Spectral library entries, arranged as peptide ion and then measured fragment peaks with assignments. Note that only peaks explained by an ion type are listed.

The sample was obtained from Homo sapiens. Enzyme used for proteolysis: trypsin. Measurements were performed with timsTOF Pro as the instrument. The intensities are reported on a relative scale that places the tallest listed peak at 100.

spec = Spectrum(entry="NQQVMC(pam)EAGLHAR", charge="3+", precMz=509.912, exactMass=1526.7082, ms2={753.4001: (100, "y7"), 624.3577: (61, "y6"), 927.4474: (41, "y8"), 1058.4908: (30, "y9"), 553.3242: (26, "y5"), 354.1371: (19, "b3-NH3"), 496.3020: (17, "y4"), 371.1700: (17, "b3"), 579.2870: (17, "y10(2+)"), 366.1870: (17, "y3-NH3"), 634.8068: (17, "y11-NH3(2+)"), 634.3106: (16, "y11-H2O(2+)"), 383.2162: (16, "y3"), 735.3868: (14, "y7-H2O"), 375.1326: (14, "internal C(pam)EA"), 455.7162: (14, "y8-NH3(2+)")})
ID confidence: very high